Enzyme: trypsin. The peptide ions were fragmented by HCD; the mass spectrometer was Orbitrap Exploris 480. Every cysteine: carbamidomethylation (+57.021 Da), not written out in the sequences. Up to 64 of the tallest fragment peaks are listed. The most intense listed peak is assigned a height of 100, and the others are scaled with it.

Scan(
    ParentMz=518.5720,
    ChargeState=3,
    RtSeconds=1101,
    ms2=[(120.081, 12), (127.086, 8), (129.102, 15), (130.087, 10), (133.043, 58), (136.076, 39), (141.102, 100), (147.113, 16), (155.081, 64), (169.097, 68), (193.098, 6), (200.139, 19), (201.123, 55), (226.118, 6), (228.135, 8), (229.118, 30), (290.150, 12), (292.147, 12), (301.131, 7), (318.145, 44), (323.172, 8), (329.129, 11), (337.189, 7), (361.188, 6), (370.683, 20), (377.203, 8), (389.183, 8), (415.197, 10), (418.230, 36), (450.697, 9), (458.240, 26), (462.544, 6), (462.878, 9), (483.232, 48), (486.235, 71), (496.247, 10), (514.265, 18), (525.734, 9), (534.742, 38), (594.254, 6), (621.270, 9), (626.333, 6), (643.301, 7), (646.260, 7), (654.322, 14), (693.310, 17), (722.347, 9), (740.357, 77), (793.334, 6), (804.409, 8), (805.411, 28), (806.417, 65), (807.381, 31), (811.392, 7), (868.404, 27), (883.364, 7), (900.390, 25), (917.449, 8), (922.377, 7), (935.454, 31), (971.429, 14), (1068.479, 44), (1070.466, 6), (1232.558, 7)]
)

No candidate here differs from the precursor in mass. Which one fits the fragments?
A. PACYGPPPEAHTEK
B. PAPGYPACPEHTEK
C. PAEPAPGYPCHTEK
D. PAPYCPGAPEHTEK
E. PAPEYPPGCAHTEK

Choice B (PAPGYPACPEHTEK).

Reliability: high
Fragment ions:
int PG-CO: 127.086
y(1)-H2O: 129.102
y(1)-NH3: 130.087
Imm-C(cam): 133.043
Imm-Y: 136.076
a(2): 141.102
y(1): 147.113
int PG: 155.081
b(2): 169.097
int APG: 226.118
int PGY: 318.145
b(4): 323.172
int PAC: 329.129
y(6)++: 370.683
y(3): 377.203
int APGY: 389.183
int PGYP: 415.197
y(7)++: 450.697
a(5): 458.240
y(12)+++: 462.544
y(12)+++ isotope: 462.878
b(5): 486.235
y(4)-H2O: 496.247
y(4): 514.265
y(9)-H2O++: 525.734
y(9)++: 534.742
int PEHTE: 594.254
a(7): 626.333
y(5): 643.301
b(7): 654.322
y(12)++: 693.310
y(6)-H2O: 722.347
y(6): 740.357
y(7)-NH3: 883.364
y(7): 900.390
y(8): 971.429
y(9): 1068.479